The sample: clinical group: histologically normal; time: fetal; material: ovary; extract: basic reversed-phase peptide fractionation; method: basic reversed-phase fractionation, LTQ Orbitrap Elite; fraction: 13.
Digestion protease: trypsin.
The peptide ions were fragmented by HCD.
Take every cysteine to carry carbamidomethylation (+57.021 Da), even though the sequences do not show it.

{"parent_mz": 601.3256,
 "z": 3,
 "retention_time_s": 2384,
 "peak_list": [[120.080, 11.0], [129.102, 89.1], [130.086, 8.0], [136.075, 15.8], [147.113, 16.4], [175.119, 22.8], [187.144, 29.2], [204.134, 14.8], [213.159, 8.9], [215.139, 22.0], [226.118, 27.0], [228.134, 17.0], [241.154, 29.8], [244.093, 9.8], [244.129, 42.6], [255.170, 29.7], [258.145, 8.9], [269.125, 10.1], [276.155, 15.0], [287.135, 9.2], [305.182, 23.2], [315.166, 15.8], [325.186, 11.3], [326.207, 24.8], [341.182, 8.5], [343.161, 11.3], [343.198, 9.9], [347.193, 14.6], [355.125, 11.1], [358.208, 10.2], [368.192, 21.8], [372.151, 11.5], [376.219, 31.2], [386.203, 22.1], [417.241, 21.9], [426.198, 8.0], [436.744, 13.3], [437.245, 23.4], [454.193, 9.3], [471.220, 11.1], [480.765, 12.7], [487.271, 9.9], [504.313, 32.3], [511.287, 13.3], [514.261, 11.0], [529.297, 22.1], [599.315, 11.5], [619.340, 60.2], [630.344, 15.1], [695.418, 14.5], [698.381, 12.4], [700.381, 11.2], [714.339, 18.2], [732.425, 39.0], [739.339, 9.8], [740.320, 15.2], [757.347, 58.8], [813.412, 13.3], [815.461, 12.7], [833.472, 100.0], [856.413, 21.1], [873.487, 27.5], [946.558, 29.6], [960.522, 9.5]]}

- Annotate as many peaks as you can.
  147.113 y1; 204.134 y2; 305.182 y3; 376.219 y4; 504.313 y5; 619.340 y6; 732.425 y7; 833.472 y8; 417.241 y8++; 946.558 y9; 287.135 b2; 386.203 b3; 514.261 b4; 757.347 b7; 856.413 b8; 129.102 y1-H2O; 130.086 y1-NH3; 815.461 y8-H2O; 700.381 y14-NH3++; 269.125 b2-H2O; 368.192 b3-H2O; 739.339 b7-H2O; 740.320 b7-NH3; 358.208 a3; 187.144 int. IT-CO; 213.159 int. VI; 215.139 int. IT; 228.134 int. VQ; 244.093 int. AGD; 244.129 int. DK; 315.166 int. DKA; 343.161 int. AGDV; 372.151 int. QAGD

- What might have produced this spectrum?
  - (carb)-DKVQAGDVITIDKATGK, 99%

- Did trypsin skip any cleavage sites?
  The chain stayed uncut after K2 and K13, which makes 2.

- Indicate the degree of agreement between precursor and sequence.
  The mass error is -1.8 ppm, as the calculated m/z is 601.3267.

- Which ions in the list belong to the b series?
  b2, b3, b4, b7 and b8.

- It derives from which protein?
  RuvB-like 2 (RUVBL2, Q9Y230), residues 185 to 201.